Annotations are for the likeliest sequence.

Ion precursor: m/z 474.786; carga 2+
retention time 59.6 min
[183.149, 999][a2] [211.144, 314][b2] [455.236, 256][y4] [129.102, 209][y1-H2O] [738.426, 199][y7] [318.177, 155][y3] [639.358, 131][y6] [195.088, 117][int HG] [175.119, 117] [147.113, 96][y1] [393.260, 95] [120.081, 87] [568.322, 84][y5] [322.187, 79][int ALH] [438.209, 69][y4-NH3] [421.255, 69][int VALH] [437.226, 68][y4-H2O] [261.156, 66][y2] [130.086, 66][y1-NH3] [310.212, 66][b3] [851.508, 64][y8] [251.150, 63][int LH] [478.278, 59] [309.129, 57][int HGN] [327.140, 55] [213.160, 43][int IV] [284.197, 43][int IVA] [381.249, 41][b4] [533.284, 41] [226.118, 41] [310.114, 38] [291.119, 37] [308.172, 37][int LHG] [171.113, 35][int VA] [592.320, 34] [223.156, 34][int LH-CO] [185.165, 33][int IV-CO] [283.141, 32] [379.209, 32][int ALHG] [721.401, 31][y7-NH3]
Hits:
1. PIVALHGNK (confident)
Modifications: none | Elemental formula: C43H73N13O11 | Backbone bonds with an ion: 8 of 8 | Source protein: Formiminotransferase-cyclodeaminase family protein (TDE_0046, Q73RN9) | Residues: 138-146 | Specificity: one end was not made by the enzyme | Residues the ladder does not order: none

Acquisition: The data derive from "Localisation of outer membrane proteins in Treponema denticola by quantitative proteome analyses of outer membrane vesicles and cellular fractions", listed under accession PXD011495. Material from Treponema denticola ATCC 35405 was analysed. Recorded for this sample: strain: ATCC 35405. Protease: trypsin. Instrument | Q Exactive.